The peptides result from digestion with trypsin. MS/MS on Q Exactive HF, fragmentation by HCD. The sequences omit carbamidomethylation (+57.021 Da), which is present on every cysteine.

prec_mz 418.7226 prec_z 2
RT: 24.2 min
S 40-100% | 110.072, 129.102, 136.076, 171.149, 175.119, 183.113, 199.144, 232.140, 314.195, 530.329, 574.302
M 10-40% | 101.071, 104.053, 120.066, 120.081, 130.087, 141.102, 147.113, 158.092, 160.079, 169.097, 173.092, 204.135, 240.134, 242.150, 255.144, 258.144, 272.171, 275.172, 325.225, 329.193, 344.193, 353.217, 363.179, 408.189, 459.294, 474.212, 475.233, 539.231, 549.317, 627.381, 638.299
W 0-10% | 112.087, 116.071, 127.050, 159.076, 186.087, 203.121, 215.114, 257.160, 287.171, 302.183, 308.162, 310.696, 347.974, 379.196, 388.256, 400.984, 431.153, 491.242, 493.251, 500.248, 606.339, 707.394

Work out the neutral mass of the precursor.
835.431 Da, obtained as 2 × (m/z − 1.00728).

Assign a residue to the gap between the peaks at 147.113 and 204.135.
The match is glycine (G): gap 57.022, residue mass 57.021.

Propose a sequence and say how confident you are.
VVVMGM[+15.9949]GK (confidence 95%)

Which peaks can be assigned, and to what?
m/z 104.05: immonium M
m/z 129.10: y1-H2O
m/z 130.09: y1-NH3
m/z 147.11: y1
m/z 171.15: a2
m/z 199.14: b2
m/z 204.14: y2
m/z 287.17: y3-CH4SO
m/z 344.19: y4-CH4SO
m/z 408.19: y4
m/z 475.23: y5-CH4SO
m/z 539.23: y5
m/z 574.30: y6-CH4SO
m/z 638.30: y6

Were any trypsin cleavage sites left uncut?
None present.

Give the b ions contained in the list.
b2.

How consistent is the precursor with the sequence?
Error +1.3 ppm vs. calculated m/z 418.7221.

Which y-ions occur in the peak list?
y1, y2, y4, y5 and y6.